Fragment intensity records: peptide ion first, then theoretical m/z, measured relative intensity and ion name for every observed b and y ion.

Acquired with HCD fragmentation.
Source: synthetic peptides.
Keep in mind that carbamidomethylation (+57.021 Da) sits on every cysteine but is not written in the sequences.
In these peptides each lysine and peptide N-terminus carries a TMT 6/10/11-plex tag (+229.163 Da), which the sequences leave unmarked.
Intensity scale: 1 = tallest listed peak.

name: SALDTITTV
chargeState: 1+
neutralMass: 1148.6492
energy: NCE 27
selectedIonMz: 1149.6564
mz: [1032.5775, 931.5298, 830.4821, 717.3980, 616.3503, 501.3234, 388.2393, 317.2022]
intensity: [0.280, 0.510, 1.000, 0.580, 0.880, 0.260, 0.140, 0.080]
annotation: ["b8", "b7", "b6", "b5", "b4", "b3", "b2", "b1"]

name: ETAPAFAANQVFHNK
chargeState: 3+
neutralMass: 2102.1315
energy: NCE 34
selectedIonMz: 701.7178
mz: [1476.7684, 1329.7001, 1257.6902, 1230.6316, 1186.6531, 1115.6160, 1102.5730, 1001.5730, 988.5301, 917.4930, 873.5144, 846.4559, 807.4173, 786.9279, 774.4460, 702.8829, 699.3875, 627.3776, 593.8301, 558.3116, 531.2976, 501.2901, 490.3187, 460.2605, 437.2608, 387.7266, 376.2757, 359.2128, 314.1924]
intensity: [0.020, 0.040, 0.030, 0.060, 0.040, 0.050, 0.130, 0.040, 0.220, 0.350, 0.240, 0.480, 0.050, 0.070, 0.870, 0.160, 0.950, 0.740, 0.070, 0.070, 0.540, 0.050, 1.000, 0.200, 0.100, 0.230, 0.480, 0.130, 0.570]
annotation: ["b12", "b11", "y9", "b10", "y8", "y7", "b9", "y6", "b8", "b7", "y5", "b6", "b13++", "y12++", "y4", "y10++", "b5", "y3", "y8++", "y7++", "b3", "y6++", "y2", "b2", "y5++", "y4++", "y1", "b1", "y3++"]

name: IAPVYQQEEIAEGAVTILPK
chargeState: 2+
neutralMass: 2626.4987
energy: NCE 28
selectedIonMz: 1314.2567
mz: [1827.9690, 1728.9006, 1726.9789, 1600.8420, 1598.9203, 1471.7994, 1469.8777, 1400.7623, 1340.8351, 1287.6782, 1227.7510, 1158.6356, 1156.7139, 1143.1332, 1107.6146, 1029.5930, 1027.6713, 970.6498, 901.5345, 899.6127, 800.5443, 773.4759, 699.4966, 610.4125, 586.4125, 473.3285, 414.2914, 376.2757, 343.2543]
intensity: [0.030, 0.030, 0.020, 0.040, 0.020, 0.070, 0.030, 0.120, 0.030, 0.080, 0.110, 0.040, 0.050, 0.030, 0.020, 0.060, 0.120, 0.020, 0.070, 0.060, 0.190, 0.060, 0.070, 0.080, 0.430, 1.000, 0.250, 0.050, 0.120]
annotation: ["b15", "b14", "y14", "b12", "y13", "b11", "y12", "b10", "y11", "b9", "y10", "b8", "y9", "y19++", "y18++", "b7", "y8", "y7", "b6", "y6", "y5", "b5", "y4", "b4", "y3", "y2", "b2", "y1", "b1"]

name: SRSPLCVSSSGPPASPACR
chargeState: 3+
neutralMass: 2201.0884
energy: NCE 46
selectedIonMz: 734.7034
mz: [1347.6888, 1173.5317, 1086.4996, 999.4677, 930.5029, 912.4356, 855.4141, 770.4722, 758.3614, 674.3480, 661.3086, 645.8373, 602.3213, 590.2715, 558.8053, 503.2395, 473.3033, 465.7551, 428.2107, 385.7397, 379.6843, 335.1496, 317.2022, 280.6713, 237.1553, 175.1190]
intensity: [0.090, 0.140, 0.100, 0.130, 0.070, 0.230, 0.240, 0.140, 1.000, 0.310, 0.330, 0.120, 0.080, 0.410, 0.270, 0.550, 0.100, 0.460, 0.100, 0.120, 0.070, 0.070, 0.060, 0.070, 0.160, 0.490]
annotation: ["b11", "y12", "y11", "y10", "b6", "y9", "y8", "b5", "y7", "b11++", "y6", "b10++", "b9++", "y5", "b8++", "y4", "b2", "b6++", "y8++", "b5++", "y7++", "y2", "b1", "b3++", "b2++", "y1"]

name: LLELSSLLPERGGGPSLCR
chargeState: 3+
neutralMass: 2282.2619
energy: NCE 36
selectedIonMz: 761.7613
mz: [1324.7925, 1185.5793, 1098.6971, 1055.0824, 985.6131, 975.0671, 971.0148, 959.4839, 918.5250, 914.4727, 872.5291, 849.9514, 826.4827, 803.3829, 797.9719, 793.4094, 785.4970, 749.8934, 740.9504, 706.3774, 698.4650, 689.3399, 649.8353, 632.3185, 593.2933, 585.3809, 480.2456, 456.3383, 448.2337, 343.2543, 335.1496, 175.1190]
intensity: [0.051, 0.090, 0.397, 0.474, 0.513, 0.218, 1.000, 0.038, 0.410, 0.397, 0.692, 0.628, 0.154, 0.461, 0.051, 0.333, 0.205, 0.090, 0.179, 0.077, 0.231, 0.064, 0.103, 0.077, 0.282, 0.603, 0.397, 0.590, 0.026, 0.974, 0.077, 0.564]
annotation: ["b10", "y11", "b8", "b18++", "b7", "b17++", "y18++", "y9", "b16++", "y17++", "b6", "y16++", "b14++", "y8", "b13++", "y15++", "b5", "y14++", "b11++", "y13++", "b4", "y6", "y12++", "y5", "y11++", "b3", "y9++", "b2", "y3", "b1", "y2", "y1"]

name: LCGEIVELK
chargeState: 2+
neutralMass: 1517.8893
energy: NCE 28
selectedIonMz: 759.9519
mz: [1176.6495, 1143.6282, 1030.5441, 1016.6190, 959.5975, 901.5015, 830.5549, 802.4330, 717.4708, 689.3490, 618.4024, 560.3064, 503.2849, 489.3598, 376.2757, 343.2543]
intensity: [0.430, 0.240, 0.480, 0.210, 0.060, 0.370, 0.390, 0.530, 0.530, 0.600, 0.500, 0.090, 0.390, 0.910, 0.800, 1.000]
annotation: ["y8", "b8", "b7", "y7", "y6", "b6", "y5", "b5", "y4", "b4", "y3", "b3", "b2", "y2", "y1", "b1"]

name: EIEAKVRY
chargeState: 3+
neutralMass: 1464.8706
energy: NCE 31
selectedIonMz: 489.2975
mz: [672.3766, 601.3395, 564.8551, 554.3398, 515.3209, 497.7978, 472.2969, 437.2507, 433.2765, 359.2128, 338.1823, 182.0812]
intensity: [0.060, 0.440, 0.530, 0.310, 1.000, 0.070, 0.210, 0.040, 0.500, 0.150, 0.030, 0.100]
annotation: ["b4", "b3", "b6++", "y7++", "b5++", "y6++", "b2", "y3", "y5++", "b1", "y2", "y1"]